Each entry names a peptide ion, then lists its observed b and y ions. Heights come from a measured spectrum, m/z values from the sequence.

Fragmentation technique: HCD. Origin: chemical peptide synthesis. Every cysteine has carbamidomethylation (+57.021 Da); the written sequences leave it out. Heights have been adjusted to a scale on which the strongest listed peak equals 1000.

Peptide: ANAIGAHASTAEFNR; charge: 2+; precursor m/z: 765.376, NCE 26
> 175.119 97 y1
> 186.087 234 b2
> 257.124 871 b3
> 289.162 62 y2
> 370.208 133 b4
> 427.230 73 b5
> 436.230 206 y3
> 498.267 128 b6
> 516.747 425 y9 2+
> 552.265 139 y10 2+
> 565.273 86 y4
> 580.776 713 y11 2+
> 635.326 402 b7
> 636.310 142 y5
> 637.318 613 y12 2+
> 672.836 554 y13 2+
> 706.363 332 b8
> 729.858 178 y14 2+
> 737.358 171 y6
> 793.395 78 b9
> 824.390 598 y7
> 894.443 31 b10
> 895.427 823 y8
> 965.480 57 b11
> 1032.486 703 y9
> 1094.522 106 b12
> 1103.523 207 y10
> 1160.544 1000 y11
> 1241.591 31 b13
> 1273.628 99 y12
> 1344.666 29 y13
> 1355.634 34 b14

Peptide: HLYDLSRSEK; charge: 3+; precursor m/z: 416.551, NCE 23
> 147.113 474 y1
> 251.150 496 b2
> 360.206 996 y6 2+
> 414.214 60 b3
> 499.251 1000 y8 2+
> 529.241 756 b4
> 551.270 777 b9 2+
> 555.793 820 y9 2+
> 606.321 161 y5
> 642.325 49 b5
> 719.405 318 y6
> 834.432 132 y7

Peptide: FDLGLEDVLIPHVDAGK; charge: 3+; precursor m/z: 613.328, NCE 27
> 147.113 12 y1
> 204.134 16 y2
> 263.103 378 b2
> 275.171 69 y3
> 313.666 22 y6 2+
> 362.193 197 y7 2+
> 376.187 64 b3
> 390.198 48 y4
> 418.735 50 y8 2+
> 433.208 64 b4
> 475.277 18 y9 2+
> 489.267 41 y5
> 524.811 38 y10 2+
> 546.292 43 b5
> 582.325 69 y11 2+
> 626.326 40 y6
> 646.846 147 y12 2+
> 675.335 12 b6
> 703.388 86 y13 2+
> 723.378 1000 y7
> 731.899 268 y14 2+
> 788.441 196 y15 2+
> 790.362 21 b7
> 836.462 198 y8
> 845.954 68 y16 2+
> 889.430 46 b8
> 949.547 191 y9
> 1002.514 37 b9
> 1048.615 34 y10
> 1115.598 5 b10
> 1163.642 58 y11
> 1292.684 24 y12

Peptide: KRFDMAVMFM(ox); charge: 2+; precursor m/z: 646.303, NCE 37
> 166.053 1000 y1
> 285.203 92 b2
> 313.122 336 y2
> 375.192 162 b6 2+
> 424.726 234 b7 2+
> 444.162 129 y3
> 490.246 48 b8 2+
> 547.299 502 b4
> 678.339 256 b5
> 749.376 972 b6
> 848.445 977 b7
> 979.485 329 b8

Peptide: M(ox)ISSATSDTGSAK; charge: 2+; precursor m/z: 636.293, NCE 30
> 147.113 76 y1
> 261.127 373 b2
> 348.159 219 b3
> 362.203 56 y4
> 463.251 106 y5
> 578.278 54 y6
> 665.310 137 y7
> 766.358 263 y8
> 837.395 161 y9
> 924.427 360 y10
> 1011.459 1000 y11
> 1124.543 51 y12

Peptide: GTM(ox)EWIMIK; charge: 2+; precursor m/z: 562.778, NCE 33
> 147.113 1000 y1
> 159.076 158 b2
> 260.197 437 y2
> 391.237 513 y3
> 483.743 122 y7 2+
> 504.321 318 y4
> 534.267 104 y8 2+
> 690.401 344 y5
> 819.443 514 y6
> 966.479 133 y7

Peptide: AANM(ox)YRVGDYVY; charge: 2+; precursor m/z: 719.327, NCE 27
> 143.081 47 b2
> 182.081 333 y1
> 257.124 70 b3
> 281.150 242 y2
> 404.160 70 b4
> 411.700 11 b7 2+
> 497.724 348 b9 2+
> 567.223 16 b5
> 579.256 500 b10 2+
> 628.790 96 b11 2+
> 715.330 18 y6
> 723.324 154 b6
> 822.393 122 b7
> 871.431 78 y7
> 879.414 52 b8
> 994.441 592 b9
> 1034.494 128 y8
> 1157.504 1000 b10
> 1181.530 56 y9
> 1256.573 288 b11
> 1295.573 37 y10

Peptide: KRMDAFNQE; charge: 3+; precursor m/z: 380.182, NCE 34
> 148.060 1000 y1
> 266.139 223 b4 2+
> 285.203 58 b2
> 301.658 332 b5 2+
> 375.192 559 b6 2+
> 416.244 73 b3
> 432.213 443 b7 2+
> 496.243 73 b8 2+
> 531.271 479 b4
> 602.308 601 b5
> 749.376 343 b6
> 863.419 117 b7

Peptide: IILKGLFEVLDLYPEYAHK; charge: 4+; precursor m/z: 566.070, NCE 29
> 147.113 101 y1
> 227.175 271 b2
> 284.172 66 y2
> 340.259 44 b3
> 372.687 428 y6 2+
> 454.219 108 y7 2+
> 457.789 65 b8 2+
> 507.323 62 b9 2+
> 510.761 41 y8 2+
> 518.272 87 y4
> 568.275 71 y9 2+
> 621.379 169 b11 2+
> 624.817 120 y10 2+
> 647.315 64 y5
> 674.351 46 y11 2+
> 679.035 55 y17 3+
> 738.872 52 y12 2+
> 744.367 1000 y6
> 907.431 144 y7
> 914.571 184 b8
> 1013.639 68 b9
> 1135.542 50 y9
> 1241.750 110 b11